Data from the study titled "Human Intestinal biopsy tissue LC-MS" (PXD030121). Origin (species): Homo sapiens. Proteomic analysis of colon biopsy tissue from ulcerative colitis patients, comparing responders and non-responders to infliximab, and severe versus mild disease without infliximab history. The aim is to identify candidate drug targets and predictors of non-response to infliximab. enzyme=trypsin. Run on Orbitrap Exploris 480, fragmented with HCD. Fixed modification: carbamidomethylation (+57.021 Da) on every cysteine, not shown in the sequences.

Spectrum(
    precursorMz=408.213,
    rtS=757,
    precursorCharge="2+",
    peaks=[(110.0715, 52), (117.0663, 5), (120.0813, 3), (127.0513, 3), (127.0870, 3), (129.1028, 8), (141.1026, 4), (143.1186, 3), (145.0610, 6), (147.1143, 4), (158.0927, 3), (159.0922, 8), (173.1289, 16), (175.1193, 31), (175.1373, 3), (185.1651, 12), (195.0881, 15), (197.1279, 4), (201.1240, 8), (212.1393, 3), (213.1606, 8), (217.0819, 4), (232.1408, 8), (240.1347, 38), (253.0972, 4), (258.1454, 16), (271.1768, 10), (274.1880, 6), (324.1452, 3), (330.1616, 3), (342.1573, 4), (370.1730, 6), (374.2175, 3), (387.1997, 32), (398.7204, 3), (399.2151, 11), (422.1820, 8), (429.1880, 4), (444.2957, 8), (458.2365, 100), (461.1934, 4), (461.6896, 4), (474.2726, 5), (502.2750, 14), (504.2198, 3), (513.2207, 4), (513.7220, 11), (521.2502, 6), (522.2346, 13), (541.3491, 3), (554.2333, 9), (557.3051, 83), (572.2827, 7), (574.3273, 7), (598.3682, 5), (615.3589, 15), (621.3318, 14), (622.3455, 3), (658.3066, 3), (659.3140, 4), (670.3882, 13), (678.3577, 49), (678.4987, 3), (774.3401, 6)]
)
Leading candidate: HGFLEGR
Probability correct: 0.99
Close rivals: nothing close
Formula: C36H54N12O10
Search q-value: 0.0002
Protein match: DNA dC->dU-editing enzyme APOBEC-3G (APOBEC3G, Q9HC16)
Protein positions: 250-256
Order taken from the database: L4-E5
Assigned peaks:
ion	m/z
y(1)	175.12
y(2)	232.14
y(4)	474.27
y(5)	621.33
y(6)	678.36
b(2)	195.09
b(3)	342.16
y(1)-NH3	158.09
b(3)-H2O	324.15
immonium H	110.07
immonium F	120.08
Probably co-isolated: GSLVAPDR, 2+, precursor 407.72. Ions: b(2) 145.06, b(3) 258.15, y(3) 387.20, y(4) 458.24, y(5) 557.31, y(6) 670.39